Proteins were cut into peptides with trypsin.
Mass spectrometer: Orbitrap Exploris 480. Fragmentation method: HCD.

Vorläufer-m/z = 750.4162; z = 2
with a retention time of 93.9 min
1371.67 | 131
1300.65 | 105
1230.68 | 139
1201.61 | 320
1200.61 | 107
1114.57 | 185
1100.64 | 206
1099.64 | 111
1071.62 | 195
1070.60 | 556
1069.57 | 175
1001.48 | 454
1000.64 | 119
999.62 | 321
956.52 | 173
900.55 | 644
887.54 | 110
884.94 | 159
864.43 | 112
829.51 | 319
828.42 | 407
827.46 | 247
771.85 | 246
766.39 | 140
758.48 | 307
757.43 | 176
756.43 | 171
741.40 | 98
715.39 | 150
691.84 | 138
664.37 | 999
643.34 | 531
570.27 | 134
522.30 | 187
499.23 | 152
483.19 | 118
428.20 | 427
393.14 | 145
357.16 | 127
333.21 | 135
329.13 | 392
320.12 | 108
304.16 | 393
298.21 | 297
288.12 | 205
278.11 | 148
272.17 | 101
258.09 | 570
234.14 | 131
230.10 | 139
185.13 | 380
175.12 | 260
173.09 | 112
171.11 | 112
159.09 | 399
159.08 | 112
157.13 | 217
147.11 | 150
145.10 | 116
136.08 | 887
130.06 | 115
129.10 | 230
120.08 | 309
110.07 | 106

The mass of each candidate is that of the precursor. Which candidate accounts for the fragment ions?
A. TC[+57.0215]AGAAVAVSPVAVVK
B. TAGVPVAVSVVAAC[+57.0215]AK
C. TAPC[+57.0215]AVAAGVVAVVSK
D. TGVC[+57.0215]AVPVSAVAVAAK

TAPC[+57.0215]AVAAGVVAVVSK, option C. b and y ion matches: 1 for A, 3 for B, 10 for C and 2 for D.

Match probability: 0.99
Annotated peaks:
664.37,y14 2+
900.55,y10
428.20,internal-PC[+57.0215]AV
329.13,internal-APC[+57.0215]
999.62,y11
829.51,y9
758.48,y8
129.10,y1-H2O
499.23,internal-PC[+57.0215]AVA
147.11,y1
1230.68,y13
333.21,y3
570.27,internal-PC[+57.0215]AVAA
234.14,y2
145.10,a2
173.09,b2
741.40,parent-H2O 2+
Likely also present: AIIMNQALPIEER, 2+, precursor 749.41. Ions: y1 175.12, b2 185.13, b3 298.21, y2 304.16, y5 643.34, y7 827.46, y9 1069.57, y10 1200.61